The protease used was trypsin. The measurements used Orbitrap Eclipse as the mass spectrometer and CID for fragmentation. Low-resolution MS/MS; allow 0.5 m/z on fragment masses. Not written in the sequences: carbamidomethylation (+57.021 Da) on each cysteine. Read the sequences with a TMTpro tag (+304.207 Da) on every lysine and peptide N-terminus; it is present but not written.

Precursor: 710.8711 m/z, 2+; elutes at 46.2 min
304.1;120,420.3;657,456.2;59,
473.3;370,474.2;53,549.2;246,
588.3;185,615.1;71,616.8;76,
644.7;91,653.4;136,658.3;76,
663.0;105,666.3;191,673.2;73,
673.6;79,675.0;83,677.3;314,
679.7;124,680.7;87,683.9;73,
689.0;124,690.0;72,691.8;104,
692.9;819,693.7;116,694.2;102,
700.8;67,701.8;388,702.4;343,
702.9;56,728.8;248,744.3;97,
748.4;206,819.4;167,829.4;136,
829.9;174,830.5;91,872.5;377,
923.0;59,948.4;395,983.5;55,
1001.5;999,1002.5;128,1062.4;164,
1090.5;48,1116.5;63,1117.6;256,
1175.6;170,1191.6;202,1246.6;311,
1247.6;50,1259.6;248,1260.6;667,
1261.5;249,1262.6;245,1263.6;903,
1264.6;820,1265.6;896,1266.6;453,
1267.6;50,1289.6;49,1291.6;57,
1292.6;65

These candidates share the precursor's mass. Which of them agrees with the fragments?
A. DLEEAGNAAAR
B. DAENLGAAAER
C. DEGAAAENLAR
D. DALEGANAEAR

C, namely DEGAAAENLAR.

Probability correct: 99%
Fragment annotation: y10 1001.5 | b1 420.3 | b7 948.4 | parent-H2O++ 701.8 | y9 872.5 | y4 473.3 | b4 677.3 | b10 1246.6 | b2 549.2 | b5 748.4 | b3-H2O 588.3 | b9 1175.6 | b6 819.4 | b8 1062.4 | y10 M+1 1002.5 | y7 744.3 | y4-NH3 456.2 | y10-H2O 983.5 | y4 M+1 474.2 | b10 M+1 1247.6